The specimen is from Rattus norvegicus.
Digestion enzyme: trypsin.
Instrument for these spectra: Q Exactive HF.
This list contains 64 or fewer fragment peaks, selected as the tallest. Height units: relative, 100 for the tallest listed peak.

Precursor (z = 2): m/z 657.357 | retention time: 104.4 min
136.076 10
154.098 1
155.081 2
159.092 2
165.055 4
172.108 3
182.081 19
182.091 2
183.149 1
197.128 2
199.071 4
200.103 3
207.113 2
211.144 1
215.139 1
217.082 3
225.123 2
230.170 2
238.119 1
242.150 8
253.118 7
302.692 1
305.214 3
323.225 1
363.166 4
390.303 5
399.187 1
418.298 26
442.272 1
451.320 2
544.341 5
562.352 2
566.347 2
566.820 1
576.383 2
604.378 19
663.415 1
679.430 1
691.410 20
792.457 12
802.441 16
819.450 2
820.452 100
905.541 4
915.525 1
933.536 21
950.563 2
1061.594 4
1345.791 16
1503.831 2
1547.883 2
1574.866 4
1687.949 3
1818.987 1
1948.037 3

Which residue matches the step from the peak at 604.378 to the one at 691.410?
Delta = 87.032; match: serine (S) (residue mass 87.032).

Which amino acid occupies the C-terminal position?
Tyrosine, i.e. Y.

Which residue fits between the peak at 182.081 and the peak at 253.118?
The peaks are 71.037 apart, matching alanine (A) with residue mass 71.037.

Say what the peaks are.
820.452 is b4, 418.298 is b1, 933.536 is b5, 691.410 is b3, 182.081 is y1, 604.378 is b2, 802.441 is b4-H2O, 792.457 is a4, 136.076 is Imm-Y, 242.150 is int(LQ), 253.118 is y2, 390.303 is a1, 199.071 is int(SE-H2O), 363.166 is y3-H2O, 905.541 is a5, 1061.594 is b6, 305.214 is tag ion, 217.082 is int(SE), 200.103 is int(QA), 172.108 is int(QA-CO), 576.383 is a2, 159.092 is Imm-W, 663.415 is a3, 915.525 is b5-H2O

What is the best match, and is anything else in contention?
[TMTpro]-IWSELQAY (prob. 0.99)

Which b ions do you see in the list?
b1, b2, b3, b4, b5 and b6.